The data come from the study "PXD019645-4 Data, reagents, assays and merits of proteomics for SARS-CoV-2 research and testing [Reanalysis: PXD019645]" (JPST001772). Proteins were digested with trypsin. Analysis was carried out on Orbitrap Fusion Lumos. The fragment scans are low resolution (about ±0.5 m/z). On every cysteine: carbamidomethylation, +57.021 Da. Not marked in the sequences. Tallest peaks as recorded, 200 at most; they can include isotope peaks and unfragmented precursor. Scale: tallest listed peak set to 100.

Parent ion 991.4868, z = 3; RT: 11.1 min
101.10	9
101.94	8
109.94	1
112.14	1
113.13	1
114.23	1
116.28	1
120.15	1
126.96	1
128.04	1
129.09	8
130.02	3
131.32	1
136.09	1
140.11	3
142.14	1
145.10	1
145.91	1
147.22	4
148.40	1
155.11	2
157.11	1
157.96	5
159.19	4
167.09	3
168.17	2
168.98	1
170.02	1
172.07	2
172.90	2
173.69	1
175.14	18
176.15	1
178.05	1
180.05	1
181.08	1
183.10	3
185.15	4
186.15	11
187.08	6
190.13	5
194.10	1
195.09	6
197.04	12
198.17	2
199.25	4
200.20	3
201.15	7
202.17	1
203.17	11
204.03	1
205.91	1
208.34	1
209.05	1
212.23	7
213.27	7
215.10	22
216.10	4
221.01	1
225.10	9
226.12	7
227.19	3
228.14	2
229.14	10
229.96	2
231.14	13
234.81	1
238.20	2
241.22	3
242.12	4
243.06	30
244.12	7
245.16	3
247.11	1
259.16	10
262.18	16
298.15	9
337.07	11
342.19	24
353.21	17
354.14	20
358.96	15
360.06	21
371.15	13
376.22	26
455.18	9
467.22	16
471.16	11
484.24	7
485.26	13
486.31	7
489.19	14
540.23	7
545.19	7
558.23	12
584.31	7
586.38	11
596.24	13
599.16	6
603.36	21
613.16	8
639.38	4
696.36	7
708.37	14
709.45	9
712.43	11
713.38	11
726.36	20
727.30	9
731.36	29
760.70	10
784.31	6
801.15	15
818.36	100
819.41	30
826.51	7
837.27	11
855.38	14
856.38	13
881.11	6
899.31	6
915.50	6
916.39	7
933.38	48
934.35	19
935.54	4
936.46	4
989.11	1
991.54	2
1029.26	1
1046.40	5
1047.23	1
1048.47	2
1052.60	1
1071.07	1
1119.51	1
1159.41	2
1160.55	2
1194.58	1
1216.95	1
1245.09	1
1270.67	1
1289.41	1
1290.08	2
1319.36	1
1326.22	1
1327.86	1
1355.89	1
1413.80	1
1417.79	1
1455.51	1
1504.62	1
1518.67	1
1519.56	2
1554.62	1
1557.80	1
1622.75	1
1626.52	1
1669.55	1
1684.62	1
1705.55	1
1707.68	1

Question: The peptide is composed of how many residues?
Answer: It has 26 residues.

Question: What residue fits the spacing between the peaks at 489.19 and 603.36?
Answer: The two peaks differ by 114.17; this matches asparagine (N), residue mass 114.04.

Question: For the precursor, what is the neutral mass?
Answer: The value is 2971.439 Da, the product of (m/z − 1.00728) and 3.

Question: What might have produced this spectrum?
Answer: EIQNKIEVEADGQTEEILDSQNLNSR (confidence 0.99)

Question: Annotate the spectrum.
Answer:
* 175.14 = y(1) +R
* 262.18 = y(2) +S
* 376.22 = y(3) +N
* 489.19 = y(4) +L
* 603.36 = y(5) +N
* 731.36 = y(6) +Q
* 818.36 = y(7) +S
* 933.38 = y(8) +D
* 1046.40 = y(9) +L
* 243.06 = b(2) +EI
* 371.15 = b(3) +Q
* 186.15 = b(3)++
* 485.26 = b(4) +N
* 613.16 = b(5) +K
* 726.36 = b(6) +I
* 855.38 = b(7) +E
* 157.96 = y(1)-NH3
* 471.16 = y(4)-H2O
* 916.39 = y(8)-NH3
* 225.10 = b(2)-H2O
* 353.21 = b(3)-H2O
* 354.14 = b(3)-NH3
* 596.24 = b(5)-NH3
* 708.37 = b(6)-H2O
* 215.10 = a(2)
* 467.22 = b(4)-H2O or y(8)++
* 727.30 = b(6) M+1
* 819.41 = y(7) M+1
* 934.35 = y(8) M+1
* 1047.23 = y(9) M+1

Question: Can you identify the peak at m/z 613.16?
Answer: The annotation at m/z 613.16 is b(5), which stands for the first 5 residues (EIQNK), charge 1+.